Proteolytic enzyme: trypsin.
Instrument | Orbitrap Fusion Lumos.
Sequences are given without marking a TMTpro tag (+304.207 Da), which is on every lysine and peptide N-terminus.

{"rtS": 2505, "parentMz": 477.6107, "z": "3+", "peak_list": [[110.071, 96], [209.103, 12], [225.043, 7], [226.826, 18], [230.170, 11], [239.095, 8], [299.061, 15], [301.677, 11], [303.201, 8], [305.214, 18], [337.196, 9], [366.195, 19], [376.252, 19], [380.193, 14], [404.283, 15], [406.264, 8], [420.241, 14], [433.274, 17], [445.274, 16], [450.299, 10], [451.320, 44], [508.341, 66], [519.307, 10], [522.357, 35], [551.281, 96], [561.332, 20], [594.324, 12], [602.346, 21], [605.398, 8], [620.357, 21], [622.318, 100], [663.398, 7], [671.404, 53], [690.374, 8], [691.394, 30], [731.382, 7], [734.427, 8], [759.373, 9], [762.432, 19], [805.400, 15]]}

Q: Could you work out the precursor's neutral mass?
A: The calculation (m/z − 1.00728) × 3 returns 1429.810 Da.

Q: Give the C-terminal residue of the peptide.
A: K = lysine.

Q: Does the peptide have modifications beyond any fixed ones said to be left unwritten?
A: Yes. The peptide carries the following: oxidation on M6.

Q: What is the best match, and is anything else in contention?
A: DVTAAM(+15.99)AK
Estimated probability: 99%

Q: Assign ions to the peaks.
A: {"y1": 451.320, "y2": 522.357, "b4": 691.394, "b3-H2O": 602.346, "b3": 620.357, "b5": 762.432, "intact tag": 305.214, "b1": 420.241, "b2": 519.307, "y3-CH4SO": 605.398, "a4": 663.398}

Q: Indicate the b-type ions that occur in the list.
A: b1, b2, b3, b4 and b5.

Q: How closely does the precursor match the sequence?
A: Theoretical m/z = 477.6105, thus error = +0.5 ppm.

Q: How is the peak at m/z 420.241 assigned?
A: Peak at m/z 420.241, assigned b1: the first residue (D), charge 1+.

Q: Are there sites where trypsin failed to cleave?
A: None present.